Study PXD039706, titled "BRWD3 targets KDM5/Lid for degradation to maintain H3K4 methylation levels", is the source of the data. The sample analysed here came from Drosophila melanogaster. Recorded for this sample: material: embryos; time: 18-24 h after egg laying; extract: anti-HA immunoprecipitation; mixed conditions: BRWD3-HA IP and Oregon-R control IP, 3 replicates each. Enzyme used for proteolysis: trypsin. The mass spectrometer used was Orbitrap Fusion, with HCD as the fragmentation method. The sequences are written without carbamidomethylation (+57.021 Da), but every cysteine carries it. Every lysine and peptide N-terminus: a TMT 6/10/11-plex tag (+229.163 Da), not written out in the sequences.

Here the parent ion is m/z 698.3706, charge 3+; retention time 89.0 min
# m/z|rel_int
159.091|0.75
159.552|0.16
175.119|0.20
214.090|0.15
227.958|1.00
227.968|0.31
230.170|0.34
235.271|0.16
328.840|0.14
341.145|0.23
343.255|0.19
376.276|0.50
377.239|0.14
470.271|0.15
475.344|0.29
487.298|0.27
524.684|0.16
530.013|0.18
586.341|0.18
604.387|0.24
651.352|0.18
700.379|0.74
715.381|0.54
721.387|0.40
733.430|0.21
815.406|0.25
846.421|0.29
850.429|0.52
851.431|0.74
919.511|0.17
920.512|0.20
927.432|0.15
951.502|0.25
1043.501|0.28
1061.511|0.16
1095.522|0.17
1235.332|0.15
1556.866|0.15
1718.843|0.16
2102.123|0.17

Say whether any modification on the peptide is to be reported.
No.

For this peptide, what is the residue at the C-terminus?
Residue: lysine (K).

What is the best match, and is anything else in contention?
QLDEMQSIWEEVK (confidence 98%)

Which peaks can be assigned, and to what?
159.091 Imm-W
230.170 intact tag
376.276 y1
475.344 y2
586.341 b3
604.387 y3
715.381 b4
733.430 y4
846.421 b5
919.511 y5
1043.501 b7-H2O
1061.511 b7
1718.843 y12-NH3

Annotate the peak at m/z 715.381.
That's b4 at m/z 715.381, in other words the first 4 residues (QLDE), charge 1+.